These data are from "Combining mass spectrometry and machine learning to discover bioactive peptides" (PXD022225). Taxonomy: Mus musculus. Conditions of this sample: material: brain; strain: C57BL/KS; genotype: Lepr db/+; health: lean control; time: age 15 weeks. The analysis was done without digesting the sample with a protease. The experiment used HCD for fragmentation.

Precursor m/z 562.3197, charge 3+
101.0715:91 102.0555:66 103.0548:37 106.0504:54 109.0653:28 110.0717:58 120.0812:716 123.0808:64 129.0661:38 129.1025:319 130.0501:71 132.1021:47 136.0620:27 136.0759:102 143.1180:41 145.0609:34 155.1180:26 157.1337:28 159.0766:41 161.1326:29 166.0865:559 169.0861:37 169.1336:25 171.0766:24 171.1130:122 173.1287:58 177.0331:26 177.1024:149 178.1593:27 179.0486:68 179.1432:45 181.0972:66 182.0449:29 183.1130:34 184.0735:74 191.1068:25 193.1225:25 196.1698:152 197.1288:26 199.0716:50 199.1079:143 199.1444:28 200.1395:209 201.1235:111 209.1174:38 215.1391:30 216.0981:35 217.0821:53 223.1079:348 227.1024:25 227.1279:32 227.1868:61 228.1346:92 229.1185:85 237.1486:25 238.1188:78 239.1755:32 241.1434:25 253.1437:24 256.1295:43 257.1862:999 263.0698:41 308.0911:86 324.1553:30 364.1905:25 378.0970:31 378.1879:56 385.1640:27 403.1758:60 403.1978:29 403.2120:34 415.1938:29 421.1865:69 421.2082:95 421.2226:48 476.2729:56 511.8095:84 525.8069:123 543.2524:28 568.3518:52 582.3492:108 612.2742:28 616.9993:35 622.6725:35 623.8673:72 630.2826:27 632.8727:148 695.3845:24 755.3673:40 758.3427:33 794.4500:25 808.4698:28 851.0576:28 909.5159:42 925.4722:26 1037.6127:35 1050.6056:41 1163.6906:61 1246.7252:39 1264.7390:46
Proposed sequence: NLKPRDLNVLTPTGF
Certainty: 99%
PTMs: none
Molecular formula: C76H125N21O22
Theoretical neutral mass: 1683.9308 Da
Error: +3.8 ppm
Bond coverage: 8 of 14
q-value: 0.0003
Residues the ladder does not order: N1-L2, K3-N8
Annotated peaks:
* 166.0865 = y1
* 223.1079 = y2
* 324.1553 = y3
* 421.2082 = y4
* 228.1346 = b2
* 476.2729 = b8^2
* 1050.6056 = b9
* 525.8069 = b9^2
* 1163.6906 = b10
* 582.3492 = b10^2
* 1264.7390 = b11
* 632.8727 = b11^2
* 403.1978 = y4-H2O
* 1246.7252 = b11-H2O
* 623.8673 = b11-H2O^2
* 200.1395 = a2
* 238.1188 = int PTG-H2O
* 256.1295 = int PTG
* 695.3845 = int PRDLNV
* 120.0812 = immonium F